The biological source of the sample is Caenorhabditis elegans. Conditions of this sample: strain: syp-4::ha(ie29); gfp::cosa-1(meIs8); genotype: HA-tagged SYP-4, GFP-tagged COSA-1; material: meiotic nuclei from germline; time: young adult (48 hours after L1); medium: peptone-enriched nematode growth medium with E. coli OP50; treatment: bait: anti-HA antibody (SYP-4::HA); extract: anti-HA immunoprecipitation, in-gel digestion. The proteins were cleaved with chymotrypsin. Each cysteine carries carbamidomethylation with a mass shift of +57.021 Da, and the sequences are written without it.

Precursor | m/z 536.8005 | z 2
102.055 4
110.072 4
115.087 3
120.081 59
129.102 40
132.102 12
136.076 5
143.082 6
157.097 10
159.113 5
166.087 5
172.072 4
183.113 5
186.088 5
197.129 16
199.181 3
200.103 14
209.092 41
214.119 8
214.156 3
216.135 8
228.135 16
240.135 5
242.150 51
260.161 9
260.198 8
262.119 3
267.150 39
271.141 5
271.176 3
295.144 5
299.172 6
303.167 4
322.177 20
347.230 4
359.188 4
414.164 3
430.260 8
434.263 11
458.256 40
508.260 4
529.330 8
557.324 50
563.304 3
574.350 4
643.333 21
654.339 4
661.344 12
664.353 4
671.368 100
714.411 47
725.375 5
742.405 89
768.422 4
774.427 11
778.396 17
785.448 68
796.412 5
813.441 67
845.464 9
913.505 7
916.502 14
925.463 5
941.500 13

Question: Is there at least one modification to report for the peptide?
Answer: Negative.

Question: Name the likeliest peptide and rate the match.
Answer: RAMVVNAAQL
Confidence: 99%

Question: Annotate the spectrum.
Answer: [(115.087, "int. AA-CO"), (132.102, "y1"), (143.082, "int. AA"), (186.088, "int. NA"), (200.103, "int. AQ"), (214.119, "int. VN"), (242.150, "y2-H2O"), (260.161, "y2"), (271.141, "int. AAQ"), (359.188, "b3"), (430.260, "a4"), (458.256, "b4"), (529.330, "a5"), (557.324, "b5"), (654.339, "b6-NH3"), (671.368, "b6"), (714.411, "y7"), (725.375, "b7-NH3"), (742.405, "b7"), (785.448, "a8"), (796.412, "b8-NH3"), (813.441, "b8"), (845.464, "y8"), (913.505, "a9"), (916.502, "y9"), (941.500, "b9")]